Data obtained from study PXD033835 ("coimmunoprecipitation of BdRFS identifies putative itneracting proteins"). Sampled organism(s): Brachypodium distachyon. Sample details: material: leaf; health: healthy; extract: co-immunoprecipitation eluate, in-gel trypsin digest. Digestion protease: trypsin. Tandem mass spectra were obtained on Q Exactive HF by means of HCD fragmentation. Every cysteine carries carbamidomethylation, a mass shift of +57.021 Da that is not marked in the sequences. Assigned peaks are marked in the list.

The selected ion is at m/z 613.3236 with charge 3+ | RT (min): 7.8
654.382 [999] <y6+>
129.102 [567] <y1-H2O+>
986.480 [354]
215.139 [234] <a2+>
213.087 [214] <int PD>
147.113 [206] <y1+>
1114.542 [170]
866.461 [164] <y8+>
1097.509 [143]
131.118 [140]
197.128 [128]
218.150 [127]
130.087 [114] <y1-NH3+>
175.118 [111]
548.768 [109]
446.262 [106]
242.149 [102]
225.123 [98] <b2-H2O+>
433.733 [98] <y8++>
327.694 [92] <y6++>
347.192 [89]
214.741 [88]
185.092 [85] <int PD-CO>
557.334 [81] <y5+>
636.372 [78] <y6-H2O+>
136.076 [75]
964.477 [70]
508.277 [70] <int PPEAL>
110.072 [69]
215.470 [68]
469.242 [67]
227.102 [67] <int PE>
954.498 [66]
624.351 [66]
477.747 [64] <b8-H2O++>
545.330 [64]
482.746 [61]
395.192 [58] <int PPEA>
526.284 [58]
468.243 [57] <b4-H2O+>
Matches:
* ELKDKQETPDPPEALK (prob. 0.90)
Explained intensity: 59%
Backbone bonds with an ion: 4 of 15
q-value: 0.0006
Residues the ladder does not order: E1-T8, P9-D10, P12-L15